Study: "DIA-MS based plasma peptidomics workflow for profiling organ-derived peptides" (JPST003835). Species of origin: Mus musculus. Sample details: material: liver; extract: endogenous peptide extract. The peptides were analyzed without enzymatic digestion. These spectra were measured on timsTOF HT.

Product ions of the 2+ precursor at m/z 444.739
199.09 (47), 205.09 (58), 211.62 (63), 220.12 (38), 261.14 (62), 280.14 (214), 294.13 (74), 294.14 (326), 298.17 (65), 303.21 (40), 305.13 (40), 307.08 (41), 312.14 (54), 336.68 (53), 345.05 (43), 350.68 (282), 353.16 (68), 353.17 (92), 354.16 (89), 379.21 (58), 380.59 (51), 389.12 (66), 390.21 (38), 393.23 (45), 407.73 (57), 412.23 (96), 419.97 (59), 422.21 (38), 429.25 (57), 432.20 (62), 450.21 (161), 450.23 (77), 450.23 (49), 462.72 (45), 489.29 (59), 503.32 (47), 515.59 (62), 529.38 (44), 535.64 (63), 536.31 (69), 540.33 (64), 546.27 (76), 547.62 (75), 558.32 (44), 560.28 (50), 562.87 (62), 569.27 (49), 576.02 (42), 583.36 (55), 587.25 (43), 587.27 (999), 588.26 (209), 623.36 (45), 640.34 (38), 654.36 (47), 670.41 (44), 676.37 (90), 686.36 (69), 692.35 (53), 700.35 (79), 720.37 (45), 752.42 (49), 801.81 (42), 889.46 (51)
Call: HQSPHLLG
Confidence: 80%
Runners-up: QSHPHLVA (10%)
Measured neutral mass: 887.463 Da
Ion assignments (top candidate): {"b5(2+)": 294.14, "b6(2+)": 350.68, "b3": 353.16, "b4-H2O": 432.20, "b4": 450.21, "y5": 536.31, "b5": 587.27, "y6": 623.36, "b6": 700.35}